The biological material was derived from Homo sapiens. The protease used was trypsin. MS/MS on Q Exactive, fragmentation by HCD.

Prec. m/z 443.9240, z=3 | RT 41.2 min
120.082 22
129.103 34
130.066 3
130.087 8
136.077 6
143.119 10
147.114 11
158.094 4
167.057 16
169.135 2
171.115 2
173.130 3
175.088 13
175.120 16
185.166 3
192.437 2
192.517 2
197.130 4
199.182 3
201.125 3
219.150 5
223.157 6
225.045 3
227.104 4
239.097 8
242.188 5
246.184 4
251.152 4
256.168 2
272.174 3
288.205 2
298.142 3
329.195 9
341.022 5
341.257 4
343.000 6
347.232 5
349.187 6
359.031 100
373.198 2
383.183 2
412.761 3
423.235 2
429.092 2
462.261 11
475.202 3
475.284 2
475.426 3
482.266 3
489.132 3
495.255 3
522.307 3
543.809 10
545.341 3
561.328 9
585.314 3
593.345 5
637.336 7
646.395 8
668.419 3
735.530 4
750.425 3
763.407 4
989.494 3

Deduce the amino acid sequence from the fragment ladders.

Neutral mass 1328.750 Da (precursor m/z 443.9240, 3+).

Starting from water plus a proton (19.018), the y series reads from the C-terminus:
y1 147.114: +128.096 = K
y2 246.184: +99.070 = V
y3 347.232: +101.048 = T
y4 462.261: +115.029 = D
y5 561.328: +99.067 = V
y ion 763.407: +202.079 = possibly A + M, or C + V, or T + T (order not shown)
y ion 989.494: +226.087 = possibly E + P (order not shown)
From the end of the y ladder to the whole peptide (MH+): 340.26 = residues not identified by this step

b series, read from the N-terminus, beginning at a proton (1.007):
b2 242.188: +241.181 = possibly K + L/I (order not shown)
b3 341.257: +99.069 = V

Reading, N- to C-terminus: [gap 241.181]V[gap 226.087][gap 202.079]VDTVK (unresolved stretches are given as masses).

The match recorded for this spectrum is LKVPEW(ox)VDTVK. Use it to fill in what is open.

241.181 Da is LK, whose residues add up to 241.179.
226.087 Da is PE, whose residues add up to 226.095.
202.079 Da is W(ox), whose residues add up to 202.074.
The peptide's calculated mass is 1328.734 Da.

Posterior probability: 90%
Ions assigned:
129.103: y1-H2O
130.087: y1-NH3
147.114: y1
242.188: b2
246.184: y2
341.257: b3
347.232: y3
373.198: y6-H2O++
462.261: y4
495.255: y8++
561.328: y5
763.407: y6
989.494: y8